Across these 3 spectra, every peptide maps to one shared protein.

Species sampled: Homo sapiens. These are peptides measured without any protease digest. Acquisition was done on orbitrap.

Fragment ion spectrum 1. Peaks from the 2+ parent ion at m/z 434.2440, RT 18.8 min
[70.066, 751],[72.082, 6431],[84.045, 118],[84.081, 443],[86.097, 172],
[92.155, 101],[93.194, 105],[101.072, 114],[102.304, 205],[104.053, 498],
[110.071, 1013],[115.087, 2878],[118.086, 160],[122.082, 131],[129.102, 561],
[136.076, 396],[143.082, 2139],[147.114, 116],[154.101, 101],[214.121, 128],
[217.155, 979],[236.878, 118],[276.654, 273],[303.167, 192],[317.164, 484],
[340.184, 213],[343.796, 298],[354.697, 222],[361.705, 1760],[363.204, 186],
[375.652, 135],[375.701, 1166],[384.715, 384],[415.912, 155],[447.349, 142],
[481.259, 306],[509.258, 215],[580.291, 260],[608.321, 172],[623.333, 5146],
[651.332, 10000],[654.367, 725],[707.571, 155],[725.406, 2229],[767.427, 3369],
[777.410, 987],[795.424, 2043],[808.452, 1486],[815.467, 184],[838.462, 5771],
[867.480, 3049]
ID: AAAGRSHVV, probability 95%
Fragment ions: immonium V 72.082, immonium H 110.071, a2 115.087, y1 118.086, b2 143.082, b3 214.121, y2 217.155, b7-H2O++ 317.164, y7-NH3++ 354.697, y7++ 363.204, b8++ 375.701, a7 623.333, b7 651.332, y6 654.367, y7 725.406, p 867.480

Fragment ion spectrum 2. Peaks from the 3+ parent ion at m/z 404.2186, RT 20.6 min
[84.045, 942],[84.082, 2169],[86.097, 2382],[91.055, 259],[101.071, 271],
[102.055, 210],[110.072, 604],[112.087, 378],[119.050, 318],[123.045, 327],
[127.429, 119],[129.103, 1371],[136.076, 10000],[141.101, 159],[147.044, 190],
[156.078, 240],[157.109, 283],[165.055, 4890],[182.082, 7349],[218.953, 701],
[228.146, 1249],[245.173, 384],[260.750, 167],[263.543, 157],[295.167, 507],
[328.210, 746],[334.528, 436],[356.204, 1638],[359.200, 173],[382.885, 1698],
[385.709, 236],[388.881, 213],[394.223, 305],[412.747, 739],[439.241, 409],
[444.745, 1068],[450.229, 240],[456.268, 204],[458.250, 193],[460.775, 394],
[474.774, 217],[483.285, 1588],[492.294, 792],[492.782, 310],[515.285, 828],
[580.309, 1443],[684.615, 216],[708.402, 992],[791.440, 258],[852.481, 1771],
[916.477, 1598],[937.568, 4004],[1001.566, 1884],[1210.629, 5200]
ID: RAQM[+15.9949]KRELY, probability 99%
Fragment ions: immonium E-H2O 84.045, immonium K-NH3 84.082, immonium L/I 86.097, immonium Q 101.071, immonium E 102.055, immonium R-NH3 112.087, immonium Y 136.076, y1 182.082, b2 228.146, y2 295.167, a3 328.210, b3 356.204, p-CH4SO+++ 382.885, b6-NH3++ 385.709, b6++ 394.223, b4-CH4SO 439.241, b7-NH3++ 450.229, b8++ 515.285, y4 580.309, y5 708.402, y6-CH4SO 791.440, b7-CH4SO 852.481, b7 916.477, p 1210.629

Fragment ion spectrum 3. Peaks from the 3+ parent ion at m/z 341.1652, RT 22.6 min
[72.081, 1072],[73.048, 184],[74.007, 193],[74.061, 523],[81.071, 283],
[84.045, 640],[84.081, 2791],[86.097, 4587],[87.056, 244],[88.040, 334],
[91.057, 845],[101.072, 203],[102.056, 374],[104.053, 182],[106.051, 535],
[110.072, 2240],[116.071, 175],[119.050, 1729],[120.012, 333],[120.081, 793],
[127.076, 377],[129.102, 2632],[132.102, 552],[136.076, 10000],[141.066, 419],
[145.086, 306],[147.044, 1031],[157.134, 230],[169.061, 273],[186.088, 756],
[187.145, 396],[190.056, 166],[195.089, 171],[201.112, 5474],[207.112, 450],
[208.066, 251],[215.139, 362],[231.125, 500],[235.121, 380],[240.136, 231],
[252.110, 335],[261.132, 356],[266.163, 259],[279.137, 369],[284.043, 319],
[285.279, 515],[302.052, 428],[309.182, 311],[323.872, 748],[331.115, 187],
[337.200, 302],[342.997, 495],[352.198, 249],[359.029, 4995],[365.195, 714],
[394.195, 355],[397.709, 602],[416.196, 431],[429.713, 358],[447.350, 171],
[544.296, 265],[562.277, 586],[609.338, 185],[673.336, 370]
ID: YANEKHM[+15.9949]L, probability 99%
Fragment ions: immonium E-H2O 84.045, immonium K-NH3 84.081, immonium L/I 86.097, immonium N 87.056, immonium E 102.056, immonium M 104.053, immonium H 110.072, y1 132.102, immonium Y 136.076, a2 207.112, y2-CH4SO 215.139, y2 279.137, y3-CH4SO 352.198, y6++ 394.195, y3 416.196, y7++ 429.713, y4 544.296, y5-CH4SO 609.338, y5 673.336

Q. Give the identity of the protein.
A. Piezo-type mechanosensitive ion channel component 1 (PIEZO1, Q92508).